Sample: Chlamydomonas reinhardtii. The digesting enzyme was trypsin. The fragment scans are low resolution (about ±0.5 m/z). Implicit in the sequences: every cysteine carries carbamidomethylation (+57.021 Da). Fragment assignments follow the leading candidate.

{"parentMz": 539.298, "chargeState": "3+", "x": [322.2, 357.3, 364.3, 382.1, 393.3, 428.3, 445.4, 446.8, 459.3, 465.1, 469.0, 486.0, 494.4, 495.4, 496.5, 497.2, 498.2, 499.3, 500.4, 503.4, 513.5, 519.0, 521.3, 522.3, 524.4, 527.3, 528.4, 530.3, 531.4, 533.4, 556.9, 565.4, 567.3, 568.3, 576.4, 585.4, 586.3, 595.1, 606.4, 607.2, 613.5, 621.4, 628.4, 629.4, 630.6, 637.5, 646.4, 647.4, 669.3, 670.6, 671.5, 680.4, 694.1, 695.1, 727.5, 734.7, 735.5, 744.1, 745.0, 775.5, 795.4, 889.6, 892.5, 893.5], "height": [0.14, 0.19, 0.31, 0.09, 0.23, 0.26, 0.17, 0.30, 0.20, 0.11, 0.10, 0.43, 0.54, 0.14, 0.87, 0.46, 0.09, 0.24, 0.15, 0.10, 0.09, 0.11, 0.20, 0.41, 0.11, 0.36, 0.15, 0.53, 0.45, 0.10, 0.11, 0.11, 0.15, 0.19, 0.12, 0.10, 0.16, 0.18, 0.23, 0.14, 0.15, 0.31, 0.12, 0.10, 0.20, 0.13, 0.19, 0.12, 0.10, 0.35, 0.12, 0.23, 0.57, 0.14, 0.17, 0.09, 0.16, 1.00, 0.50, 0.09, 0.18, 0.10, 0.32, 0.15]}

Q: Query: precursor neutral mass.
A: Neutral mass = 3 × (m/z − 1.00728) = 1614.872 Da.

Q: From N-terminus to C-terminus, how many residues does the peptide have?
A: 15 residues.

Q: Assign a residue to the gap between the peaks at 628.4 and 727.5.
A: Peak-to-peak difference 99.1; matches valine (V), residue mass 99.1.

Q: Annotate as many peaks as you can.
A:
  357.3 y3
  428.3 y4
  499.3 y5
  646.4 y6
  775.5 y7
  889.6 y8
  445.4 y8^2
  628.4 b6
  727.5 b7
  364.3 b7^2
  486.0 b9^2
  595.1 b11^2
  630.6 b12^2
  735.5 b14^2
  533.4 precursor-18^3

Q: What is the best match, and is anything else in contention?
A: ARSEALVNEFAAPLK (almost certain, 99%)

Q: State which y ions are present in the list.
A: y3, y4, y5, y6, y7 and y8.